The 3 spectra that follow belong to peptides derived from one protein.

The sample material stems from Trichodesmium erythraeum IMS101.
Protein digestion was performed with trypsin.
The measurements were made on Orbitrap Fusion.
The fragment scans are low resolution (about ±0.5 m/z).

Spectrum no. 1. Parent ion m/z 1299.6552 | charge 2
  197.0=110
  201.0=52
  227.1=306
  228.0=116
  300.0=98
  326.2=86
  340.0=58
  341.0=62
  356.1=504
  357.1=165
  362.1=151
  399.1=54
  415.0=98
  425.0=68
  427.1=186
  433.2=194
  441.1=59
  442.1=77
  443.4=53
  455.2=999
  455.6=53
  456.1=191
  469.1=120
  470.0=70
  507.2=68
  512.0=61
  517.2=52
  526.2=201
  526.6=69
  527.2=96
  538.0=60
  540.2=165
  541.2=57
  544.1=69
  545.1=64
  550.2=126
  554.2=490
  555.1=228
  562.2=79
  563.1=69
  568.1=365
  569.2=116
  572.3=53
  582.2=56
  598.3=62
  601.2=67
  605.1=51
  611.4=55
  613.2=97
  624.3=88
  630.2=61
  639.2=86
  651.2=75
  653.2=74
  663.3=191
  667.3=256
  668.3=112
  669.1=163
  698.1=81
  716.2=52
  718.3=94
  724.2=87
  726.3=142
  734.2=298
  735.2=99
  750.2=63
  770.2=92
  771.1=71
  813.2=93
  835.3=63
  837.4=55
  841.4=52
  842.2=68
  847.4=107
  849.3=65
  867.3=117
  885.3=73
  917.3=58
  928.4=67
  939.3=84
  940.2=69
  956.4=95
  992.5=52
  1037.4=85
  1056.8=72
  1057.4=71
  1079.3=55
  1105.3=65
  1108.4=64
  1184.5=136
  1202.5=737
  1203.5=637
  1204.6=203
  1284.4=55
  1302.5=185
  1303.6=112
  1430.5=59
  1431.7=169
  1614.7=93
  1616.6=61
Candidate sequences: {"VPEEVITSEALEVPEELATEASQK": "near certain"}
Peak assignments:
- y(3), 362.1
- y(4), 433.2
- y(5), 562.2
- y(6), 663.3
- y(7), 734.2
- y(8), 847.4
- y(10), 1105.3
- y(11), 1202.5
- y(12)(2+), 651.2
- y(15), 1614.7
- b(2), 197.0
- b(3), 326.2
- b(4), 455.2
- b(5), 554.2
- b(6), 667.3
- y(5)-H2O, 544.1
- y(7)-H2O, 716.2
- y(11)-H2O, 1184.5
- b(7)-H2O, 750.2
- b(8)-H2O, 837.4
- b(10)-H2O, 1037.4
- a(4), 427.1
- a(5), 526.2
- a(6), 639.2
- a(9), 956.4
- b(5) isotope, 555.1
- b(6) isotope, 668.3
- y(7) isotope, 735.2
- y(11) isotope, 1203.5

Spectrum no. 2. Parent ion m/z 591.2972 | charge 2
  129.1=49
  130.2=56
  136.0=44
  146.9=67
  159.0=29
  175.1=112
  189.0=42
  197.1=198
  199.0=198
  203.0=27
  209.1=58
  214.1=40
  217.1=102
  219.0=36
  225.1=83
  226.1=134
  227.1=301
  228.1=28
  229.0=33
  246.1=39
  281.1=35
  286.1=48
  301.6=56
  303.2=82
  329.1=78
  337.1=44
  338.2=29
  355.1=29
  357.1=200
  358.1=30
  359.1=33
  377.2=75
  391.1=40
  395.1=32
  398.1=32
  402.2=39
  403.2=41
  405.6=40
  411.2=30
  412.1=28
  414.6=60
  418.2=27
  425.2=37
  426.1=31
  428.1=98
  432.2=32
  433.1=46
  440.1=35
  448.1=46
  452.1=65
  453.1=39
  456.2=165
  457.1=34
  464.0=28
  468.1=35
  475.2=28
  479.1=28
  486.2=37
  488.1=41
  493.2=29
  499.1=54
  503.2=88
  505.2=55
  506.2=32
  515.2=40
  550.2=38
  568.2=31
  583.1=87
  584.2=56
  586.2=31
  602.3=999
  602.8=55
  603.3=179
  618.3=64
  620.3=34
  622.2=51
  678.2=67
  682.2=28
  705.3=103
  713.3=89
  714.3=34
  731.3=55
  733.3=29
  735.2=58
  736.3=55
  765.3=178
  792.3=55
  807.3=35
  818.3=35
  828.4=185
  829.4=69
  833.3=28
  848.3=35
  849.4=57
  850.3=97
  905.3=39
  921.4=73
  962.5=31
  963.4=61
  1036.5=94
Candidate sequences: {"[Gln->pyro-Glu]-QLEPEPGAMVK": "near certain"}
Peak assignments:
- y(1), 146.9
- y(2), 246.1
- y(3), 377.2
- y(4), 448.1
- y(5), 505.2
- y(6), 602.3
- y(7), 731.3
- y(8), 828.4
- b(2), 225.1
- y(7)-H2O, 713.3
- y(7)-H2O(2+), 357.1
- b(3)-NH3, 337.1
- b(4)-H2O, 433.1
- a(2), 197.1
- p-NH3(2+), 583.1
- y(8) isotope, 829.4

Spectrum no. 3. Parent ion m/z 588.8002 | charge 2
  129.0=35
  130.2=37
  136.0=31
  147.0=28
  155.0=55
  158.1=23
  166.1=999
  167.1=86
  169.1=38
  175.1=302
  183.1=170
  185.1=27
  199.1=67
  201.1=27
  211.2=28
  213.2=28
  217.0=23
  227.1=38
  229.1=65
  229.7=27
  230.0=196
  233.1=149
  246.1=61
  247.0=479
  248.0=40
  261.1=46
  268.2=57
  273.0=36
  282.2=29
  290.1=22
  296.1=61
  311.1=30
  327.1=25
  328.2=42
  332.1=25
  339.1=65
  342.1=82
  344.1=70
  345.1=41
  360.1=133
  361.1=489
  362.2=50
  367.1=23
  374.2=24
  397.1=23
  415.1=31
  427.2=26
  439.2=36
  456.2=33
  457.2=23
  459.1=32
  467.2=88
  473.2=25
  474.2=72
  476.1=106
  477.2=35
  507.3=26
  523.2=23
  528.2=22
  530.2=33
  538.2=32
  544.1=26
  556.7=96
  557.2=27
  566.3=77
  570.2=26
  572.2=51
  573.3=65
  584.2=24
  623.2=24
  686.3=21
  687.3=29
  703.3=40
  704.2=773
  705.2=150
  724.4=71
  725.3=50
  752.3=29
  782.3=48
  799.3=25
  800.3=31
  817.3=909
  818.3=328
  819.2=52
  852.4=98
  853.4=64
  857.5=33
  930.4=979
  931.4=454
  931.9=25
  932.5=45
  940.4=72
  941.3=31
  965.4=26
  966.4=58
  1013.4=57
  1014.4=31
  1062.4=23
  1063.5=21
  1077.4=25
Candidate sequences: {"VM[Oxidation]IIDLDADR": "near certain"}
Peak assignments:
- y(1), 175.1
- y(2), 290.1
- y(3), 361.1
- y(4), 476.1
- y(6), 704.2
- y(7), 817.3
- y(8), 930.4
- y(9), 1077.4
- b(2), 247.0
- b(3), 360.1
- b(4), 473.2
- y(1)-NH3, 158.1
- y(2)-NH3, 273.0
- y(4)-NH3, 459.1
- y(5)-NH3, 572.2
- y(6)-H2O, 686.3
- y(6)-NH3, 687.3
- y(7)-NH3, 800.3
- b(2)-NH3, 230.0
- b(3)-H2O, 342.1
- b(5)-H2O, 570.2
- a(3), 332.1
- y(3) isotope, 362.2
- y(4) isotope, 477.2
- y(6) isotope, 705.2
- y(7) isotope, 818.3
- y(8) isotope, 931.4

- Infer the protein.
  SSU ribosomal protein S1P (Tery_4663, Q10VU3).

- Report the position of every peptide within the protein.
  VMIIDLDADR (248-257), QLEPEPGAMVK (266-276), VPEEVITSEALEVPEELATEASQK (344-367).

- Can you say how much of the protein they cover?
  They cover 12% of the protein, 45 of its 390 residues.